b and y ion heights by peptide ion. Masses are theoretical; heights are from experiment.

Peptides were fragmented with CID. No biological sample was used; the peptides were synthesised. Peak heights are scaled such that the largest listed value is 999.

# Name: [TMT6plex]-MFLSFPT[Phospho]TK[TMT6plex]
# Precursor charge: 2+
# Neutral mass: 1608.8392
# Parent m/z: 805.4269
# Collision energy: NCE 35
mass,Abund,Ion
361.211,150,b1+
376.276,609,y1+
378.199,30,y4++
451.733,20,y5++
477.323,999,y2+
495.249,30,y6++
508.279,200,b2+
621.363,629,b3+
625.325,80,y8++
658.337,539,y3+
708.395,729,b4+
755.390,729,y4+
855.464,789,b5+
902.459,100,y5+
952.516,40,b6+
989.491,190,y6+
1102.575,70,y7+
1133.530,10,b7+
1234.578,60,b8+
1249.643,70,y8+
//

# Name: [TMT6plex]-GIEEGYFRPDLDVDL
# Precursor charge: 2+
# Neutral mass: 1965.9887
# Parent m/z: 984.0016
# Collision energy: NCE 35
mass,Abund,Ion
287.192,10,b1+
400.276,30,b2+
529.318,80,b3+
591.311,70,b8++
655.325,20,y11++
658.361,90,b4+
697.351,599,b10++
715.382,40,b5+
753.893,70,b11++
786.388,20,y7+
811.407,999,b12++
860.941,100,b13++
878.446,80,b6+
918.454,999,b14++
942.489,20,y8+
1025.514,50,b7+
1089.557,30,y9+
1181.615,70,b8+
1252.621,10,y10+
1309.642,100,y11+
1393.695,10,b10+
1438.685,50,y12+
1567.728,30,y13+
1680.812,20,y14+
//

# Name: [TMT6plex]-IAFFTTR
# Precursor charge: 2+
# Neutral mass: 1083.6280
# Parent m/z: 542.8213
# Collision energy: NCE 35
mass,Abund,Ion
175.119,40,y1+
276.167,10,y2+
343.254,70,b1+
414.291,60,b2+
524.283,999,y4+
561.360,90,b3+
671.351,50,y5+
708.428,120,b4+
742.388,180,y6+
809.476,80,b5+
910.524,40,b6+
//

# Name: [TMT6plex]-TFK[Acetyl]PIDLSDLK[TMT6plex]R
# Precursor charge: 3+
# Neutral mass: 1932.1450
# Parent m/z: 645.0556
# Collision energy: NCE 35
mass,Abund,Ion
323.234,400,y3++
324.700,30,b3++
331.218,50,b1+
373.226,20,b4++
380.748,40,y4++
424.264,20,y5++
429.768,10,b5++
478.286,60,b2+
480.806,999,y6++
487.281,20,b6++
532.377,20,y2+
538.319,40,y7++
543.823,10,b7++
587.339,20,b8++
594.861,20,y8++
648.392,210,b3+
701.395,20,b10++
728.440,110,y10++
745.445,20,b4+
760.488,30,y4+
801.974,80,y11++
847.520,60,y5+
858.529,80,b5+
880.024,190,b11++
960.604,60,y6+
973.556,519,b6+
1075.631,30,y7+
1086.640,20,b7+
1285.768,70,y9+
1288.699,90,b9+
//

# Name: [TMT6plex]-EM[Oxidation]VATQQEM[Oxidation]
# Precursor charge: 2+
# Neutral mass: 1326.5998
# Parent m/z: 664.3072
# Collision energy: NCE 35
mass,Abund,Ion
295.096,216,y2+
359.213,54,b1+
423.154,405,y3+
506.248,135,b2+
551.213,918,y4+
605.317,486,b3+
652.261,513,y5+
676.354,837,b4+
723.298,297,y6+
777.401,594,b5+
822.366,108,y7+
905.460,999,b6+
969.402,54,y8+
1033.519,810,b7+
1162.561,702,b8+
//

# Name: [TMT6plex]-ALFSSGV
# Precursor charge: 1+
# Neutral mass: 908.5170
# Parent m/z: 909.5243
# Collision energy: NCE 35
mass,Abund,Ion
301.207,330,b1+
414.291,749,b2+
496.240,10,y5+
561.360,999,b3+
609.324,50,y6+
648.392,819,b4+
735.424,669,b5+
792.445,639,b6+
//

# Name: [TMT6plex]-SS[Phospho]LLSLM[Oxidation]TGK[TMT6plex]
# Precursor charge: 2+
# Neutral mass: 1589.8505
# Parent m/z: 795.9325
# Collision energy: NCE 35
mass,Abund,Ion
317.202,150,b1+
376.276,260,y1+
397.736,20,y5++
433.297,270,y2+
484.201,170,b2+
534.345,390,y3+
554.336,10,y8++
597.285,120,b3+
637.835,30,y9++
681.380,529,y4+
710.369,879,b4+
881.496,999,y6+
910.485,40,b6+
994.580,659,y7+
1057.520,140,b7+
1107.665,659,y8+
1158.568,40,b8+
1215.589,120,b9+
1274.663,50,y9+
//

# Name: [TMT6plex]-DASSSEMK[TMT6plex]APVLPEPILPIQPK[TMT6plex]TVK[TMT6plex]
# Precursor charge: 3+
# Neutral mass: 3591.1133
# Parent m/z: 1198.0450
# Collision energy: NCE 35
mass,Abund,Ion
345.197,20,b1+
376.276,40,y1+
416.234,10,b2+
475.344,20,y2+
503.266,10,b3+
515.855,70,y5++
576.392,30,y3+
579.884,50,y6++
590.298,20,b4+
647.839,190,b8++
677.330,20,b5+
683.358,360,b9++
684.953,330,y8++
731.884,120,b10++
741.495,140,y9++
781.418,679,b11++
806.373,70,b6+
837.960,999,b12++
846.563,360,y11++
886.487,50,b13++
911.084,10,y12++
933.650,40,y4+
937.413,110,b7+
951.008,589,b14++
959.611,330,y13++
999.535,100,b15++
1016.153,50,y14++
1030.703,509,y5+
1056.077,380,b16++
1065.687,10,y15++
1112.619,500,b17++
1114.213,140,y16++
1149.732,30,y17++
1158.761,120,y6+
1161.145,30,b18++
1217.687,40,b19++
1271.845,50,y7+
1281.716,60,b20++
1294.671,170,b8+
1328.361,30,y18++
1330.243,30,b21++
1365.708,350,b9+
1368.898,949,y8+
1393.881,40,y19++
1458.402,10,y20++
1462.761,10,b10+
1481.982,140,y9+
1501.918,20,y21++
1508.872,20,b22++
1545.434,20,y22++
1561.830,130,b11+
1588.950,20,y23++
1595.066,30,y10+
1608.930,40,b24++
1624.469,50,y24++
1674.914,370,b12+
1692.119,200,y11+
1821.161,20,y12+
1901.009,100,b14+
1918.214,200,y13+
//

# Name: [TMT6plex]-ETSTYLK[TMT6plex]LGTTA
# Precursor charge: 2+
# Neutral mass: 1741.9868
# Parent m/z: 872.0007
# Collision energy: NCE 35
mass,Abund,Ion
359.213,140,b1+
460.260,70,b2+
462.256,10,y5+
547.292,70,b3+
548.334,10,y8++
598.858,20,y9++
641.376,999,b7++
642.374,430,y10++
648.340,120,b4+
697.918,509,b8++
726.429,599,b9++
776.953,470,b10++
811.404,200,b5+
819.514,250,y6+
827.477,460,b11++
924.488,200,b6+
932.598,190,y7+
1095.661,130,y8+
1196.709,90,y9+
1281.745,60,b7+
1283.741,90,y10+
1384.788,140,y11+
1394.830,20,b8+
//

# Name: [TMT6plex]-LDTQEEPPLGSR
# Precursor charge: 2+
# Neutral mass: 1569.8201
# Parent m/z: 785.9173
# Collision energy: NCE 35
mass,Abund,Ion
343.254,40,b1+
458.281,310,b2+
529.309,20,y5+
559.329,50,b3+
626.362,999,y6+
687.387,110,b4+
755.405,150,y7+
816.430,260,b5+
884.447,50,y8+
945.473,889,b6+
1012.506,40,y9+
1042.525,30,b7+
1113.553,320,y10+
1228.580,110,y11+
1252.662,30,b9+
1309.684,10,b10+
1396.716,20,b11+
//

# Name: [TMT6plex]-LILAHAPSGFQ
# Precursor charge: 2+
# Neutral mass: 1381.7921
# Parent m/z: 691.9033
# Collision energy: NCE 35
mass,Abund,Ion
294.145,30,y2+
343.254,50,b1+
351.166,10,y3+
389.263,210,b5++
424.781,240,b6++
438.198,20,y4+
456.338,70,b2+
473.308,50,b7++
516.824,140,b8++
535.251,849,y5+
545.335,230,b9++
569.422,120,b3+
606.288,380,y6+
618.869,400,b10++
640.460,270,b4+
743.347,50,y7+
777.518,529,b5+
814.384,30,y8+
848.556,999,b6+
927.468,30,y9+
1040.552,40,y10+
1089.662,10,b9+
1236.730,20,b10+
//

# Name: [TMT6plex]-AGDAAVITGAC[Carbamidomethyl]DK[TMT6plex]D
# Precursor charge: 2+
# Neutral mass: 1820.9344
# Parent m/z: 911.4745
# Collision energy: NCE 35
mass,Abund,Ion
301.207,60,b1+
358.229,60,b2+
473.256,999,b3+
491.303,649,y2+
498.237,10,y7++
544.293,180,b4+
554.779,10,y8++
604.313,30,y9++
606.330,70,y3+
615.330,549,b5+
639.832,130,y10++
675.350,180,y11++
714.398,689,b6+
732.864,20,y12++
761.374,20,y13++
766.360,170,y4+
827.482,529,b7+
837.397,110,y5+
844.956,559,b13++
894.419,500,y6+
928.530,150,b8+
985.552,90,b9+
995.467,649,y7+
1056.589,140,b10+
1108.551,689,y8+
1207.619,280,y9+
1216.619,90,b11+
1278.656,260,y10+
1331.646,659,b12+
1349.693,949,y11+
1464.720,20,y12+
1521.742,90,y13+
//

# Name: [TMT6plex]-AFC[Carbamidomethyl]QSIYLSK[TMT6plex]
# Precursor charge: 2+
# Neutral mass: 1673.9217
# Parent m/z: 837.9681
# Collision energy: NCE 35
mass,Abund,Ion
301.207,180,b1+
376.276,340,y1+
426.773,30,y5++
448.276,240,b2+
463.308,509,y2+
534.319,40,y7++
576.392,480,y3+
608.306,250,b3+
614.334,40,y8++
687.868,10,y9++
736.365,330,b4+
739.455,999,y4+
823.397,509,b5+
852.539,270,y5+
936.481,609,b6+
939.571,559,y6+
1067.630,210,y7+
1099.544,559,b7+
1212.628,410,b8+
1227.661,390,y8+
1299.661,200,b9+
1374.729,290,y9+
//